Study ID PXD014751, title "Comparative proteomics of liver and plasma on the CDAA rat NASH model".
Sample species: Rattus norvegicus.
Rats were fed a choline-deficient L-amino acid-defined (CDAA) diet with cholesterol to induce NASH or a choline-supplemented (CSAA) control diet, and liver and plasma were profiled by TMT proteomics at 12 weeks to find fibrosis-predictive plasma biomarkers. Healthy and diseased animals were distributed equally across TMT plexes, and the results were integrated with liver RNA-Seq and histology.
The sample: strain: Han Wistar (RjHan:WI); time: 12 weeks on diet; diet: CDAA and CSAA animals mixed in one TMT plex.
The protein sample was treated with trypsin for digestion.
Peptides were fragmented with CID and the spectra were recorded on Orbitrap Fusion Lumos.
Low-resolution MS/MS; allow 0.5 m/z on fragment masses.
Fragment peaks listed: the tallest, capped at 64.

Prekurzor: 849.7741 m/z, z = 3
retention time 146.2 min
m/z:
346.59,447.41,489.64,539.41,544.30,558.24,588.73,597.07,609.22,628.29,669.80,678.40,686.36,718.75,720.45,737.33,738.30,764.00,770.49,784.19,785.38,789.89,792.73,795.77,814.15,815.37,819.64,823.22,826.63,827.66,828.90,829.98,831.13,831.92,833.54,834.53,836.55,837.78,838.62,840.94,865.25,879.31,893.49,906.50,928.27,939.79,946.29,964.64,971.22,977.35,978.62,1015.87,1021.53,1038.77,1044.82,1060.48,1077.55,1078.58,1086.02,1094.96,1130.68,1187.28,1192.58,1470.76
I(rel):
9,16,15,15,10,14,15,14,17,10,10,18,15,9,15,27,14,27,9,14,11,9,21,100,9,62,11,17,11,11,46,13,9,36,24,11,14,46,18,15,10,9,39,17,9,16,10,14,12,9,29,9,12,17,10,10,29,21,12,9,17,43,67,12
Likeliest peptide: (+229.16)-SQIQEYVDYNGGAGVQHIALR
Confidence in the match: near certain, 99%
Runners-up: none close
Chemical formula: C109[13C]4H176N31[15N]O35; Error: -3.0 ppm; Intensity explained: 43%; Bond coverage: 15 of 20; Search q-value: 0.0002; Species: Rattus norvegicus; Precursor neutral mass: 2546.300 Da; Order not shown by the fragments: S1-I3, D8-G11
Interpreted peaks: y5 (609.22); y6 (737.33); y7 (836.55); y8 (893.49); y8²⁺ (447.41); y9 (964.64); y10 (1021.53); y14 (1470.76); b3 (558.24); b4 (686.36); b5 (815.37); b6 (978.62); b7 (1077.55); b11²⁺ (764.00); b17²⁺ (1038.77); b18²⁺ (1094.96); b19²⁺ (1130.68); b20²⁺ (1187.28); b7-NH3 (1060.48); b18-H2O²⁺ (1086.02); y13²⁺ or b9²⁺ (678.40); y12 or b8 (1192.58); y6 13C (738.30)